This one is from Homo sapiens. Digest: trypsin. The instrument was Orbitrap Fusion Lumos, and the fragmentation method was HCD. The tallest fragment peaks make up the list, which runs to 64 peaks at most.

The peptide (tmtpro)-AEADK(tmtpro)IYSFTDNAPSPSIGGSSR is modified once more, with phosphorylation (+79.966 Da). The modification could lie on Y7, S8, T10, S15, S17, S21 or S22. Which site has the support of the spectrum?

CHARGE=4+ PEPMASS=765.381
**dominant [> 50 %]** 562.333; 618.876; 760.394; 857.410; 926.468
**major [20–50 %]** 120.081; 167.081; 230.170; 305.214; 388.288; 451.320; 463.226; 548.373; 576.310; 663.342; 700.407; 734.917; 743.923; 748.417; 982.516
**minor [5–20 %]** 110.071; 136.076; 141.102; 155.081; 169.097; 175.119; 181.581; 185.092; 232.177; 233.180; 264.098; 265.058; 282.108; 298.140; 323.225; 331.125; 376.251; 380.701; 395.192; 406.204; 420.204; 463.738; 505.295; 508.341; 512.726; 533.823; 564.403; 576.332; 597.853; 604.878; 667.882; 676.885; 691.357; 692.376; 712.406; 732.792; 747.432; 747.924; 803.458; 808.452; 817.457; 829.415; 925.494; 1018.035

What is seen for y8^2+ at 380.701, y7 at 663.342 and y8 at 760.394 fits S15 and does not fit S17. What is seen for b11^2+ at 925.494, b12^2+ at 982.516 and b13^2+ at 1018.035 fits S15 and does not fit T10. y5 at 463.226, y7 at 663.342 and y8 at 760.394 can be matched with the modification on S15, but not with it on S21. The location is S15: (tmtpro)-AEADK(tmtpro)IYSFTDNAPS(ph)PSIGGSSR.

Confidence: very high
What each peak is:
| m/z | ion |
|---|---|
| 175.119 | y1 |
| 406.204 | y4 |
| 463.226 | y5 |
| 576.310 | y6 |
| 663.342 | y7 |
| 760.394 | y8 |
| 380.701 | y8^2+ |
| 512.726 | y10^2+ |
| 376.251 | b1 |
| 505.295 | b2 |
| 576.332 | b3 |
| 691.357 | b4 |
| 562.333 | b5^2+ |
| 618.876 | b6^2+ |
| 700.407 | b7^2+ |
| 743.923 | b8^2+ |
| 817.457 | b9^2+ |
| 925.494 | b11^2+ |
| 982.516 | b12^2+ |
| 1018.035 | b13^2+ |
| 829.415 | y9-H3PO4 |
| 926.468 | y10-H3PO4 |
| 463.738 | y10-H3PO4^2+ |
| 734.917 | b8-H2O^2+ |
| 808.452 | b9-H2O^2+ |
| 141.102 | internal AP-CO |
| 167.081 | internal PS-H2O |
| 169.097 | internal AP |
| 185.092 | internal PS |
| 265.058 | internal PS(ph) |
| 331.125 | internal TDN |
| 748.417 | internal EADK(tmtpro) |
| 120.081 | immonium F |
| 136.076 | immonium Y |
| 305.214 | whole tag |